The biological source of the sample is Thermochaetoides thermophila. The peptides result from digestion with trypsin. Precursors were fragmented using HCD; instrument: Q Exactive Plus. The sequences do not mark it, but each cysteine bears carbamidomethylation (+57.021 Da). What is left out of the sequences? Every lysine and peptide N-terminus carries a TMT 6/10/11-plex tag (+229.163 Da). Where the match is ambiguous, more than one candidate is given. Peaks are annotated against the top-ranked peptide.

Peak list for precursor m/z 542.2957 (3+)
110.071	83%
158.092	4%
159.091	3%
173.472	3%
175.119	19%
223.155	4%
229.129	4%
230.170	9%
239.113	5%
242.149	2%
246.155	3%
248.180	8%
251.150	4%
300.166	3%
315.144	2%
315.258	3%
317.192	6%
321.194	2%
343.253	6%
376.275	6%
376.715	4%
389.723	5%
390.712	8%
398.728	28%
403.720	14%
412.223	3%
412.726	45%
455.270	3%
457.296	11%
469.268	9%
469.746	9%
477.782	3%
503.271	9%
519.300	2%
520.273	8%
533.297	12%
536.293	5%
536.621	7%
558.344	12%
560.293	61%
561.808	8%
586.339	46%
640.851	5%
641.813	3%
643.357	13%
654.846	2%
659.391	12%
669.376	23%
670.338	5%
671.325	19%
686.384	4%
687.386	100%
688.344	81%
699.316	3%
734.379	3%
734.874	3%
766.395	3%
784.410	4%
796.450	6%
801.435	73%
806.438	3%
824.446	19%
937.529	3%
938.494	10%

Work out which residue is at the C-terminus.
Residue: arginine (R).

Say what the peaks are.
175.12 is y1 +R, 246.16 is y2 +A, 317.19 is y3 +A, 503.27 is y4 +W, 560.29 is y5 +G, 688.34 is y6 +Q, 801.44 is y7 +L, 938.49 is y8 +H, 469.75 is y8^2, 520.27 is y9^2 +T, 641.81 is y11^2 +NE, 343.25 is b1 +I, 457.30 is b2 +N, 586.34 is b3 +E, 687.39 is b4 +T, 824.45 is b5 +H, 412.73 is b5^2, 937.53 is b6 +L, 469.27 is b6^2, 533.30 is b7^2 +Q, 561.81 is b8^2 +G, 654.85 is b9^2 +W, 158.09 is y1-17, 229.13 is y2-17, 300.17 is y3-17, 671.33 is y6-17, 784.41 is y7-17, 669.38 is b4-18, 806.44 is b5-18, 403.72 is b5-18^2, 315.26 is a1, 558.34 is a3, 659.39 is a4, 796.45 is a5, 536.29 is precursor-18^3, 536.62 is precursor-17^3, 223.16 is internal HL-28, 239.11 is internal TH, 242.15 is internal LQ, 251.15 is internal HL, 315.14 is internal GWA, 110.07 is imm. H, 159.09 is imm. W, 230.17 is cleaved tag

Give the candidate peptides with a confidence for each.
INETHLQGWAAR
Est. probability: 99%
Runners-up: none in contention

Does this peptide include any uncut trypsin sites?
No, none.